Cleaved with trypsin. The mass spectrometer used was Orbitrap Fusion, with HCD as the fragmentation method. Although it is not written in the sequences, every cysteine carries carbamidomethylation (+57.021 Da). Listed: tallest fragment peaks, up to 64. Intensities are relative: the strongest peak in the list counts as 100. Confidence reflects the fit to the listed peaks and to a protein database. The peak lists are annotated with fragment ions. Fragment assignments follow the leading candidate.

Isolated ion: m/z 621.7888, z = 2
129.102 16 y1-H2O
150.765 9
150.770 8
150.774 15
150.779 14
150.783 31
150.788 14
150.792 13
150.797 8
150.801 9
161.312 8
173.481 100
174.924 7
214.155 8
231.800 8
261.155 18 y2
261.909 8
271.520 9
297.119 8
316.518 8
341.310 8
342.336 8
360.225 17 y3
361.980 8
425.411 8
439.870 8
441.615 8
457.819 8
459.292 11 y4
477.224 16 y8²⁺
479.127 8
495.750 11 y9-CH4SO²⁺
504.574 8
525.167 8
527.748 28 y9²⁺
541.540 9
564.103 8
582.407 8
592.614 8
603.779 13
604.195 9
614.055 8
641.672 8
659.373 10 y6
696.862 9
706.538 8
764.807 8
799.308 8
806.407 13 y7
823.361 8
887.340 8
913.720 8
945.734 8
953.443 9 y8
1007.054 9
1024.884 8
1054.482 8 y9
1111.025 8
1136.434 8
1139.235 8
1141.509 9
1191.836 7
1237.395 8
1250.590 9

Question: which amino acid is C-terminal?
K = lysine.

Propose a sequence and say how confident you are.
1. TSTM[Oxidation]M[Oxidation]EAVVNK (secure)

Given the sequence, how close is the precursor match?
Calculated m/z: 621.7889; error: -0.1 ppm.

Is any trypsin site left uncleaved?
No missed cleavages.

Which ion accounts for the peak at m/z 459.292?
At m/z 459.292: y4, corresponding to the last 4 residues (VVNK), charge 1+.

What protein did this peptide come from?
V-type proton ATPase subunit C (CHLRE_06g250250v5, A8HYU2), residues 60 to 70.